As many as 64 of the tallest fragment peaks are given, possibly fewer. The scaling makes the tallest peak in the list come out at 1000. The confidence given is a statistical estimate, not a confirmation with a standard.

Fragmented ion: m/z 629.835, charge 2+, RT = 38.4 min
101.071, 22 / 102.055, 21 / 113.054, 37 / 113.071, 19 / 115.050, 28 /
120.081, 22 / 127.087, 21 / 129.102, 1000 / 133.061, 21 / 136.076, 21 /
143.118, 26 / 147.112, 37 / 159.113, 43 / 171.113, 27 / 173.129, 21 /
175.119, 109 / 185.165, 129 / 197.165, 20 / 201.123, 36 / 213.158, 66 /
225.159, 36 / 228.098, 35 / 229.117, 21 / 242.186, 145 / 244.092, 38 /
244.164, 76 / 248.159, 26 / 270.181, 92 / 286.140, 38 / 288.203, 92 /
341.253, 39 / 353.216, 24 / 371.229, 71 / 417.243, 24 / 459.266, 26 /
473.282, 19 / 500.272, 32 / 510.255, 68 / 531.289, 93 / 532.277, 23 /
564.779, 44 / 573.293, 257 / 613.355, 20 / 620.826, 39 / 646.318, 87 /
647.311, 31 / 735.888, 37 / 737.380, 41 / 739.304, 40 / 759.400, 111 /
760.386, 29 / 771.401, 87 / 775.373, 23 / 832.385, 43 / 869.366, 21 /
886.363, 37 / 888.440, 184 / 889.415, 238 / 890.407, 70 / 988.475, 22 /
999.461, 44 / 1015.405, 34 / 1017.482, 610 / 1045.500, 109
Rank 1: LKEEIDNEIR
Certainty: high
Calculated monoisotopic mass: 1257.6565 Da; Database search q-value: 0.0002; Protein: Zn-dependent PLC domain-containing protein (AXG93_3242s1490, A0A176WK08); Neutral mass: 1257.655 Da
Explained peaks:
101.071, 22 <?> / 102.055, 21 <Imm-E> / 113.054, 37 <?> / 113.071, 19 <?> / 115.050, 28 <?> /
120.081, 22 <?> / 127.087, 21 <?> / 129.102, 1000 <?> / 133.061, 21 <?> / 136.076, 21 <?> /
143.118, 26 <?> / 147.112, 37 <?> / 159.113, 43 <?> / 171.113, 27 <?> / 173.129, 21 <?> /
175.119, 109 <y1> / 185.165, 129 <?> / 197.165, 20 <?> / 201.123, 36 <int. ID-CO> / 213.158, 66 <?> /
225.159, 36 <b2-NH3> / 228.098, 35 <?> / 229.117, 21 <int. ID> / 242.186, 145 <b2> / 244.092, 38 <int. NE> /
244.164, 76 <?> / 248.159, 26 <?> / 270.181, 92 <?> / 286.140, 38 <?> / 288.203, 92 <y2> /
341.253, 39 <?> / 353.216, 24 <b3-H2O> / 371.229, 71 <b3> / 417.243, 24 <y3> / 459.266, 26 <?> /
473.282, 19 <?> / 500.272, 32 <b4> / 510.255, 68 <?> / 531.289, 93 <y4> / 532.277, 23 <?> /
564.779, 44 <y9-NH3^2> / 573.293, 257 <y9^2> / 613.355, 20 <b5> / 620.826, 39 <precursor-H2O^2> / 646.318, 87 <y5> /
647.311, 31 <?> / 735.888, 37 <?> / 737.380, 41 <?> / 739.304, 40 <?> / 759.400, 111 <y6> /
760.386, 29 <?> / 771.401, 87 <?> / 775.373, 23 <?> / 832.385, 43 <?> / 869.366, 21 <?> /
886.363, 37 <?> / 888.440, 184 <y7> / 889.415, 238 <?> / 890.407, 70 <?> / 988.475, 22 <?> /
999.461, 44 <?> / 1015.405, 34 <?> / 1017.482, 610 <y8> / 1045.500, 109 <?>

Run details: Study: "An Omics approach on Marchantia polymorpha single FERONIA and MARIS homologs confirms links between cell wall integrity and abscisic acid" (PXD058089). Species of origin: Marchantia polymorpha. Digestion: trypsin. Fragmentation: HCD; instrument: Q Exactive Plus.